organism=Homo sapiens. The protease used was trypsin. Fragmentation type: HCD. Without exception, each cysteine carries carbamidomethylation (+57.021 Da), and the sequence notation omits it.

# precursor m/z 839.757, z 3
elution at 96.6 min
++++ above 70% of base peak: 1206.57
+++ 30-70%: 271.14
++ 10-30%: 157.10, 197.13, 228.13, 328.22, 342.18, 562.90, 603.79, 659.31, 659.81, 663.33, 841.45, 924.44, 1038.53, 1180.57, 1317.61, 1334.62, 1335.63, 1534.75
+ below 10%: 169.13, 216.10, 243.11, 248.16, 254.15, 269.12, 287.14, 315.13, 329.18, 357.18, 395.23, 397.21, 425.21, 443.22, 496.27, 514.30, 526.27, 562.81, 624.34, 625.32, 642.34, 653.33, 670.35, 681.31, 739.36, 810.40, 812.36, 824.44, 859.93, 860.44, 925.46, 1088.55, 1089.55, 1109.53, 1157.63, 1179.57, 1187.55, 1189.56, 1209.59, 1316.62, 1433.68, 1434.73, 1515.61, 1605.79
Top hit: [+43.0058]-LNATNIELATVQPGQNFHMFTK
How sure: 99%
Also possible: none
Mods: carbamylation on the N-terminus
Monoisotopic mass: 2516.2482 Da
Bond coverage: 18 of 21
From protein: Proteasome subunit alpha type-5 (PSMA5, P28066)
Residues: 210-231
Organism: Homo sapiens
Neutral mass: 2516.249 Da
Fragment ions:
| m/z | ion |
|---|---|
| 157.10 | b1 |
| 216.10 | TN internal |
| 228.13 | NI internal |
| 243.11 | QN internal |
| 248.16 | y2 |
| 269.12 | NAT-H2O internal |
| 271.14 | b2 |
| 287.14 | NAT internal |
| 329.18 | TNI internal |
| 342.18 | b3 |
| 357.18 | NIE internal |
| 395.23 | y3 |
| 425.21 | b4-H2O |
| 443.22 | b4 |
| 526.27 | y4 |
| 603.79 | y10 2+ |
| 653.33 | b6-NH3 |
| 659.31 | y11-NH3 2+ |
| 659.81 | y11-NH3 2+ iso1 |
| 663.33 | y5 |
| 670.35 | b6 |
| 681.31 | PGQNFH internal |
| 810.40 | y6 |
| 859.93 | y15 2+ |
| 924.44 | y7 |
| 1088.55 | y19 2+ |
| 1109.53 | y9 |
| 1189.56 | y10-NH3 |
| 1206.57 | y10 |
| 1316.62 | y11-H2O |
| 1317.61 | y11-NH3 |
| 1334.62 | y11 |
| 1335.63 | y11 iso1 |
| 1433.68 | y12 |
| 1534.75 | y13 |
| 1605.79 | y14 |